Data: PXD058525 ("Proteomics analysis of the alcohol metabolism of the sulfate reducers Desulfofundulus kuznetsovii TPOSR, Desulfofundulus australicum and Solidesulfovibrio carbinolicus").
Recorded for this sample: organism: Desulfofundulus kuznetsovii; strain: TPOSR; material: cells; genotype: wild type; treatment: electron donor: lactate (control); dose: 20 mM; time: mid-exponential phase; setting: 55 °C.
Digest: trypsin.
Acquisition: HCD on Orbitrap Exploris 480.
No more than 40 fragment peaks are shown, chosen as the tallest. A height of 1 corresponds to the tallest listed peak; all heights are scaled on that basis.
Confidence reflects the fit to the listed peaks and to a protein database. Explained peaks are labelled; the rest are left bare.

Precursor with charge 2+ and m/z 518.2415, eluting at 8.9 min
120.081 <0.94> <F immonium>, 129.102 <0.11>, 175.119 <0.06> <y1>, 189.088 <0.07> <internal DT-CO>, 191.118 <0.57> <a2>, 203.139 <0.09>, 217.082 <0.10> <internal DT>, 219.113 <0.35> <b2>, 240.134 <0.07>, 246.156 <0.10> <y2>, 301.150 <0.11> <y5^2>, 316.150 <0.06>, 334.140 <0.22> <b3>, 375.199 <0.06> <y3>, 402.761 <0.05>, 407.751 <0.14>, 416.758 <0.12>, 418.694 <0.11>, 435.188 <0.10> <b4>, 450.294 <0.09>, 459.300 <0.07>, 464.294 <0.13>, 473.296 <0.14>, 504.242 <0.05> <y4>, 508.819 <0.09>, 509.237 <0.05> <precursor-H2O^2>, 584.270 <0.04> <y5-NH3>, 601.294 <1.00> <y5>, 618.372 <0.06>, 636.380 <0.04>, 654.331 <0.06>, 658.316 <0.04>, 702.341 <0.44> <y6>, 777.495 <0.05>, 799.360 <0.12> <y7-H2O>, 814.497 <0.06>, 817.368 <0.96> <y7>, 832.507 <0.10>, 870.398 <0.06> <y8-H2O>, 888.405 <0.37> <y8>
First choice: FADTPEEAR
P(correct): 99%
Alternatives: none
Elemental formula: C44H66N12O17; Theoretical neutral mass: 1034.4669 Da; Error: +1.5 ppm; Explained intensity: 77%; Bond coverage: 8 of 8; Order taken from the database: none